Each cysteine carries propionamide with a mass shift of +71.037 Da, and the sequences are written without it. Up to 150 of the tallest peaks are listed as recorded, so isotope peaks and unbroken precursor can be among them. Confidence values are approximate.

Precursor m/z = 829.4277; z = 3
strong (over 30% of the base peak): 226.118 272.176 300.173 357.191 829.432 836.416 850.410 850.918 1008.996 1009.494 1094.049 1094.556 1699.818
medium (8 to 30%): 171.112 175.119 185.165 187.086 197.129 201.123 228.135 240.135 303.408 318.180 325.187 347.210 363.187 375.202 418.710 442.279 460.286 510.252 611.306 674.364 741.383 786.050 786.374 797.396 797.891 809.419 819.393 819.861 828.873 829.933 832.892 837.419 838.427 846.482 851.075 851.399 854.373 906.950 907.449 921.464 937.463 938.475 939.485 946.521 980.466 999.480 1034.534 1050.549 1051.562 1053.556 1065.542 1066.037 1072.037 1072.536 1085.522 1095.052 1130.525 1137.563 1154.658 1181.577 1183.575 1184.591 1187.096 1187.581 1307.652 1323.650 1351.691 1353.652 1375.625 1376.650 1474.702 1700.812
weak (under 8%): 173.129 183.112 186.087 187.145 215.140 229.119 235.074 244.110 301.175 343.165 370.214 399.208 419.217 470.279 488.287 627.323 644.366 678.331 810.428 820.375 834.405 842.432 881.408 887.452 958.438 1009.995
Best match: IWGLGFLPQVSTDLTPQTFSEK plus a sodium ion in place of a proton (+21.982 Da), site not determined [fairly confident]
From protein: DnaJ homolog subfamily C member 10 (DNAJC10, Q8IXB1); Species: Homo sapiens
Ion assignments: 363.19 (y3) | 510.25 (y4) | 611.31 (y5) | 836.42 (y7) | 418.71 (y7 2+) | 937.46 (y8) | 1050.55 (y9) | 1375.63 (y12) | 1474.70 (y13) | 1699.82 (y15) | 850.41 (y15 2+) | 906.95 (y16 2+) | 1009.00 (y18 2+) | 1065.54 (y19 2+) | 1094.05 (y20 2+) | 1187.10 (y21 2+) | 300.17 (b2) | 357.19 (b3) | 470.28 (b4) | 674.36 (b6) | 819.39 (y7-NH3) | 1085.52 (y20-NH3 2+) | 272.18 (a2) | 442.28 (a4) | 171.11 (internal-GL) | 187.15 (internal-LT-CO) | 197.13 (internal-LT-H2O) | 215.14 (internal-LT) | 226.12 (internal-PQ) | 228.14 (internal-QV) | 318.18 (internal-LGF) | 325.19 (internal-PQV) | 375.20 (internal-GLGF) | 301.18 (b2 isotope) | 837.42 (y7 isotope) | 838.43 (y7 2nd isotope) | 850.92 (y15 2+ isotope) | 907.45 (y16 2+ isotope) | 1009.49 (y18 2+ isotope) | 1010.00 (y18 2+ 2nd isotope) | 1066.04 (y19 2+ isotope) | 1094.56 (y20 2+ isotope) | 1095.05 (y20 2+ 2nd isotope) | 1700.81 (y15 isotope)

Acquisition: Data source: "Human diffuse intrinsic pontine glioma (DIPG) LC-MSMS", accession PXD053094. Sample from Homo sapiens. Protein cleavage by trypsin. Acquired on Q Exactive HF with HCD.